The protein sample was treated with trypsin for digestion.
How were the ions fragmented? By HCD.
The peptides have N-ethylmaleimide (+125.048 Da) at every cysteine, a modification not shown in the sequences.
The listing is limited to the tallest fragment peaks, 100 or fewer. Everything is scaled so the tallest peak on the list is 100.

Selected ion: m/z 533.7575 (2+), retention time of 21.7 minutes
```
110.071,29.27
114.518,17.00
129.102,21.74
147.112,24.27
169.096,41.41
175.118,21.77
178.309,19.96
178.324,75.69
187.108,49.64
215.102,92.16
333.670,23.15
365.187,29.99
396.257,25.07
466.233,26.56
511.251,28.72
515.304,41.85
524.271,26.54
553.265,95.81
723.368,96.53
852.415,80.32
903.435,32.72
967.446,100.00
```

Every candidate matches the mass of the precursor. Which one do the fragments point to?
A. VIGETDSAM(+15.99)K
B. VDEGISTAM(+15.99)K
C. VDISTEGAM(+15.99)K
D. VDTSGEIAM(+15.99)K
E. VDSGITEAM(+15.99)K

B, sequence VDEGISTAM(+15.99)K. How many b and y ions does each candidate match? 3 for A, 8 for B, 5 for C, 5 for D and 5 for E.

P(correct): 0.99
Fragment ions: 967.446 -> y9, 723.368 -> y7, 553.265 -> y5, 215.102 -> b2, 852.415 -> y8, 187.108 -> a2, 365.187 -> y3, 466.233 -> y4, 147.112 -> y1, 129.102 -> y1-H2O